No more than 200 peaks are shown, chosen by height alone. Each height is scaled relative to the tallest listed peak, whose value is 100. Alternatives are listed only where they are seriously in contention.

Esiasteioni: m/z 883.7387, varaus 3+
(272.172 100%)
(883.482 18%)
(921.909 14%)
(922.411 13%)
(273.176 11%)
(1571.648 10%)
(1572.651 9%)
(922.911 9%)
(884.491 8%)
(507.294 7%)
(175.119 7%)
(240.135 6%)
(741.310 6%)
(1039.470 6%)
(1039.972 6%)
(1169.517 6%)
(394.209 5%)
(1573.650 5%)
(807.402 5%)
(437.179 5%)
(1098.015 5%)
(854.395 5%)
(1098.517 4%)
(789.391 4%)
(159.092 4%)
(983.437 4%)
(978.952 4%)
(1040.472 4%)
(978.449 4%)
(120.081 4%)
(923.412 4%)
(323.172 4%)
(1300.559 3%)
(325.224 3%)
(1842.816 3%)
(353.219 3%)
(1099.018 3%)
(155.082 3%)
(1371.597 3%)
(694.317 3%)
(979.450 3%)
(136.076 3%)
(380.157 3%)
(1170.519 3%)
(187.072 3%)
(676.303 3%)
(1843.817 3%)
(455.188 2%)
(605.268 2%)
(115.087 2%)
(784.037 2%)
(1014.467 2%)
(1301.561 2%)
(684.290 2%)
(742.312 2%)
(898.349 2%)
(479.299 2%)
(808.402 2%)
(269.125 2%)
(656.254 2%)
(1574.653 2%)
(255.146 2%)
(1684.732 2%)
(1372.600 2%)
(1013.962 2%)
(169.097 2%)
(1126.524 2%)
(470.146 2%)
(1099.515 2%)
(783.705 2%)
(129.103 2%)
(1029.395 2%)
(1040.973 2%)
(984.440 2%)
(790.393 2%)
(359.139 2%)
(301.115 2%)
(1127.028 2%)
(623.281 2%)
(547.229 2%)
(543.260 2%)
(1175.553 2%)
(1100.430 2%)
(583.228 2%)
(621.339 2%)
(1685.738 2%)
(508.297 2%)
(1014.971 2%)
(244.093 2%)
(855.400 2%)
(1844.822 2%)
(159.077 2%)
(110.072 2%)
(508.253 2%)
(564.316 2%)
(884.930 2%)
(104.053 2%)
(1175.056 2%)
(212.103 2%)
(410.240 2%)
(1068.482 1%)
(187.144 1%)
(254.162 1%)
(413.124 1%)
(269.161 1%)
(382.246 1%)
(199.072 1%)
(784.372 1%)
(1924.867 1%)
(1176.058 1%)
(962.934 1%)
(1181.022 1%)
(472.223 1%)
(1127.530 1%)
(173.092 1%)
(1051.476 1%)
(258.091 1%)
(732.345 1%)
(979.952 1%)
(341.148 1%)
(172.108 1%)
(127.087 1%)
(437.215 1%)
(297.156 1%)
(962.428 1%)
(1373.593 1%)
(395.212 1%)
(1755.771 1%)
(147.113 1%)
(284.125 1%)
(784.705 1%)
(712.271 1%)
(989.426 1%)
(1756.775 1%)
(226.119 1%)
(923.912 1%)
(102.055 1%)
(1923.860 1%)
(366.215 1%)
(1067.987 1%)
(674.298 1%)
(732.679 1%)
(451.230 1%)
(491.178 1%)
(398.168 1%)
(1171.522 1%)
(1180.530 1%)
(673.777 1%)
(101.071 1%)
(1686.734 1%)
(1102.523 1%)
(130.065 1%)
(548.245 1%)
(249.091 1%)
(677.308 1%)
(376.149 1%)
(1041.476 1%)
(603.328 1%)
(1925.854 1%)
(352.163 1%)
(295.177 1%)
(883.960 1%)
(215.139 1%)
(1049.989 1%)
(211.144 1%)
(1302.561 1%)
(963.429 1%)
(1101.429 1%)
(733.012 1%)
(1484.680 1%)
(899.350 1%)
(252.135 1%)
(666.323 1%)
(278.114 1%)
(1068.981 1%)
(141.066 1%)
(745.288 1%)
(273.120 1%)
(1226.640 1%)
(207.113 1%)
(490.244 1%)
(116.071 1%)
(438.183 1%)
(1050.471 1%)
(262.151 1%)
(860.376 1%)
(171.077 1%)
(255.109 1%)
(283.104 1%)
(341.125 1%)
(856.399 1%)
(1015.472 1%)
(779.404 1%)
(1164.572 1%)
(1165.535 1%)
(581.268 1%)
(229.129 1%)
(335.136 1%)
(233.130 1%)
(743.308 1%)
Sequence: GEGGPGPAALPC[Carbamidomethyl]TLAMWELGHC[Carbamidomethyl]DPR
Estimated probability: 99%
Formula: C113H173N33O35S3
Monoisotopic mass: 2648.1934 Da
Error: +0.3 ppm
Explained intensity: 67%
Protein match: 18S rRNA aminocarboxypropyltransferase (TSR3, Q9UJK0)
Observed mass: 2648.194 Da
Ions assigned: 272.172 [y2+] | 921.909 [y15++] | 922.411 [y15++ iso1] | 273.176 [y2+ iso1] | 922.911 [y15++ iso2] | 507.294 [internal PGPAAL] | 175.119 [y1+] | 240.135 [internal PAA] | 741.310 [y6+] | 1169.517 [y9+] | 394.209 [internal PGPAA] | 807.402 [b10+] | 437.179 [b6-H2O+] | 1098.015 [y19++] | 854.395 [y7+] | 1098.517 [y19++ iso1] | 789.391 [b10-H2O+] | 159.092 [imm W] | 983.437 [y8+] | 978.952 [y16++ iso1] | 978.449 [y16++] | 923.412 [y15++ iso3] | 323.172 [internal PGPA] | 1300.559 [y10+] | 1842.816 [y15+] | 353.219 [internal PAAL] | 1099.018 [y19++ iso2] | 155.082 [internal GP] | 1371.597 [y11+] | 694.317 [b9+] | 979.450 [y16++ iso2] | 380.157 [b5-H2O+] | 1170.519 [y9+ iso1] | 187.072 [b2+] | 676.303 [b9-H2O+] | 1843.817 [y15+ iso1] | 455.188 [b6+] | 605.268 [b8-H2O+] | 1014.467 [y17++ iso1] | 1301.561 [y10+ iso1] | 684.290 [y5+] | 742.312 [y6+ iso1] | 808.402 [b10+ iso1] | 269.125 [internal GGPG] | 255.146 [y2-NH3+] | 1372.600 [y11+ iso1] | 1013.962 [y17++] | 169.097 [internal PA] | 1126.524 [y20++] | 470.146 [internal GHC[Carbamidomethyl]D] | 1099.515 [y19++ iso3] | 984.440 [y8+ iso1] | 790.393 [b10-H2O+ iso1] | 359.139 [internal PC[Carbamidomethyl]T] | 301.115 [b4+] | 1127.028 [y20++ iso1] | 623.281 [b8+] | 547.229 [y4+] | 543.260 [internal PC[Carbamidomethyl]TLA] | 1175.553 [y21++ iso1] | 508.297 [internal PGPAAL iso1] | 1014.971 [y17++ iso2] | 244.093 [b3+] | 855.400 [y7+ iso1] | 1844.822 [y15+ iso2] | 159.077 [a2+] | 110.072 [imm H] | 104.053 [imm M] | 1175.056 [y21++] | 212.103 [internal GGP] | 187.144 [internal TL-CO] | 254.162 [y2-H2O+] | 413.124 [internal HC[Carbamidomethyl]D] | 1176.058 [y21++ iso2] | 472.223 [internal LPC[Carbamidomethyl]T] | 1127.530 [y20++ iso2] | 258.091 [internal PC[Carbamidomethyl]] | 979.952 [y16++ iso3] | 341.148 [internal EGGP] | 127.087 [internal GP-CO] | 437.215 [internal ELGH] | 297.156 [internal GPAA] | 1373.593 [y11+ iso2] | 395.212 [internal PGPAA iso1] | 226.119 [internal GPA] | 102.055 [imm E] | 674.298 [internal PC[Carbamidomethyl]TLAM] | 398.168 [b5+] | 1171.522 [y9+ iso2] | 677.308 [b9-H2O+ iso1] | 215.139 [internal TL] | 211.144 [internal LP] | 1302.561 [y10+ iso2] | 1484.680 [y12+] | 252.135 [internal PGP] | 666.323 [a9+] | 273.120 [a4+] | 438.183 [b6-H2O+ iso1] | 283.104 [b4-H2O+] | 856.399 [y7+ iso2] | 1015.472 [y17++ iso3] | 779.404 [a10+] | 1165.535 [b13+]

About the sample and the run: Sample source (organism): Homo sapiens. Sample conditions: material: bladder tissue; method: LC-MS/MS, Q Exactive HF. Fragmentation technique: HCD.